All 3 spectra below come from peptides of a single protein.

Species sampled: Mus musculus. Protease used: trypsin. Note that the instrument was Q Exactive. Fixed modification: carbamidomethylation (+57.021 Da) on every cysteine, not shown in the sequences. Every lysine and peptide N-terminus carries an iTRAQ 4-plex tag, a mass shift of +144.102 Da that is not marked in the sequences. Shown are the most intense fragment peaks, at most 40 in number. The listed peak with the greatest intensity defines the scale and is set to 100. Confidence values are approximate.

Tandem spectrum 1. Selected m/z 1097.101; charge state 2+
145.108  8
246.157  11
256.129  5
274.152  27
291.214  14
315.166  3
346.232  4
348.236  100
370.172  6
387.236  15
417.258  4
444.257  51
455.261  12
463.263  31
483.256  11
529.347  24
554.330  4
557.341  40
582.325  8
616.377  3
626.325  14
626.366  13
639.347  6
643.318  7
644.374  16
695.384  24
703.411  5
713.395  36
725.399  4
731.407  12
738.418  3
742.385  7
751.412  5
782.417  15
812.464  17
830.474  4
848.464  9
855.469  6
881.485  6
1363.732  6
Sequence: ELGLSSVPASGGLVGVYN(+0.98)GK, almost certain
Marked peaks: 145.108 is intact tag | 246.157 is a1 | 256.129 is int. PAS | 274.152 is b1 | 291.214 is y1 | 315.166 is int. SGGL | 348.236 is y2 | 370.172 is int. PASGG | 387.236 is b2 | 444.257 is b3 | 463.263 is y3 | 483.256 is int. PASGGL | 529.347 is a4 | 557.341 is b4 | 616.377 is a5 | 626.325 is y4 | 626.366 is b5-H2O | 644.374 is b5 | 703.411 is a6 | 713.395 is b6-H2O | 725.399 is y5 | 731.407 is b6 | 782.417 is y6 | 812.464 is b7-H2O | 830.474 is b7 | 881.485 is y7 | 1363.732 is y13

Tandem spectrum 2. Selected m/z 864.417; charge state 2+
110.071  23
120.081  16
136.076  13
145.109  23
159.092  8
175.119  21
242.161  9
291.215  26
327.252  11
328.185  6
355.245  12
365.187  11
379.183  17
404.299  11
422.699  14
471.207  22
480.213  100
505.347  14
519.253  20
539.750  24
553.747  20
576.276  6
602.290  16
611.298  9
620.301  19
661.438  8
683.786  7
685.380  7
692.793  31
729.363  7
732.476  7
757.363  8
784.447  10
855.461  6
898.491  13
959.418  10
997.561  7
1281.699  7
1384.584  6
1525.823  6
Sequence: TGSETHSDFYDIVL, almost certain
Marked peaks: 110.071 is immonium H | 120.081 is immonium F | 136.076 is immonium Y | 145.109 is intact tag | 328.185 is int. DIV | 422.699 is b7++ | 471.207 is b8-H2O++ | 480.213 is b8++ | 519.253 is b4 | 553.747 is b9++ | 602.290 is b5-H2O | 620.301 is b5 | 683.786 is b11-H2O++ | 692.793 is b11++ | 729.363 is a6 | 757.363 is b6 | 959.418 is b8 | 1384.584 is b11

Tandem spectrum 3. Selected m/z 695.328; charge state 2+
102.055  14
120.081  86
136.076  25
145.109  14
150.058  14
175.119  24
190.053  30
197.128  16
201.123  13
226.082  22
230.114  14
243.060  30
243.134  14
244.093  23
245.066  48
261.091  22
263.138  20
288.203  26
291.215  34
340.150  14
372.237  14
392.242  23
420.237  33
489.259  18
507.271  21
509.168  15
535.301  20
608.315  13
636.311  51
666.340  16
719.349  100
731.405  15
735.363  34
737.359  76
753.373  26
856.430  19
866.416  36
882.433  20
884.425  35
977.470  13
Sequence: AGFSETFLNEM, almost certain
Marked peaks: 102.055 is immonium E | 120.081 is immonium F | 145.109 is intact tag | 150.058 is y1 | 226.082 is int. NE-H2O | 244.093 is int. NE | 261.091 is y2-H2O | 392.242 is a3 | 420.237 is b3 | 489.259 is b4-H2O | 507.271 is b4 | 608.315 is a5 | 636.311 is b5 | 719.349 is b6-H2O | 737.359 is b6 | 856.430 is a7 | 866.416 is b7-H2O | 884.425 is b7

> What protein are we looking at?
Prenylcysteine oxidase 1 (Pcyox1, Q9CQF9).

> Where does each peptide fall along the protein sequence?
ELGLSSVPASGGLVGVYNGK (105-124), AGFSETFLNEM (206-216), TGSETHSDFYDIVL (299-312).

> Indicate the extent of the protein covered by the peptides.
Coverage = 45/505 residues = 9%.